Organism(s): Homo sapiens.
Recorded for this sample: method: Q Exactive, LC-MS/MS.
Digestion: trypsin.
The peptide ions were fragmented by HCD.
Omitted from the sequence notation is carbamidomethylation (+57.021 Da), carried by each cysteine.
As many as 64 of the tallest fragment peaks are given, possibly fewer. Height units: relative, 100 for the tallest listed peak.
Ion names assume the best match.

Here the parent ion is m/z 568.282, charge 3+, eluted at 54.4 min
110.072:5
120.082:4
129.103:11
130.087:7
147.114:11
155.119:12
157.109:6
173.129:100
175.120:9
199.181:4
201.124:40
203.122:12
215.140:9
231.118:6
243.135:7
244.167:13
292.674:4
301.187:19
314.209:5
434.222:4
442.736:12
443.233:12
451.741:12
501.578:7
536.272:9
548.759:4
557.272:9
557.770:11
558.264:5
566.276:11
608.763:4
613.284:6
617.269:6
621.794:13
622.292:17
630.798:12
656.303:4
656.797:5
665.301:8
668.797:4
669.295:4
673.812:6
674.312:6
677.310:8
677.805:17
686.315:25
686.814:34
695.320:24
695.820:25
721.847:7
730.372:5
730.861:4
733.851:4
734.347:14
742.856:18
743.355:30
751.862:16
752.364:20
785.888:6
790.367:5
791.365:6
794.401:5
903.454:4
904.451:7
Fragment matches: 175.12 (y1); 301.19 (y4 2+); 451.74 (y6 2+); 566.28 (y9 2+); 630.80 (y10 2+); 695.32 (y11 2+); 751.86 (y12 2+); 501.58 (y12 3+); 201.12 (b2); 314.21 (b3); 157.11 (y1-H2O); 292.67 (y4-NH3 2+); 442.74 (y6-H2O 2+); 443.23 (y6-NH3 2+); 557.27 (y9-H2O 2+); 621.79 (y10-H2O 2+); 622.29 (y10-NH3 2+); 686.32 (y11-H2O 2+); 742.86 (y12-H2O 2+); 743.36 (y12-NH3 2+); 173.13 (a2); 215.14 (internal IE-CO); 243.14 (internal IE); 557.77 (y9-H2O 2+ M+1); 686.81 (y11-H2O 2+ M+1); 695.82 (y11 2+ M+1); 752.36 (y12 2+ M+1)
Proposed peptide: SLIEEGGDWDRRNR
Assignment confidence: secure, 99%
Elemental formula: C70H111N25O25
Theoretical neutral mass: 1701.8183 Da
From protein: 26S proteasome non-ATPase regulatory subunit 6 (PSMD6, Q15008)
Residues: 166-179
Taxon: Homo sapiens
Order not shown by the fragments: S1-L2, G6-D8, W9-D10, R11-N13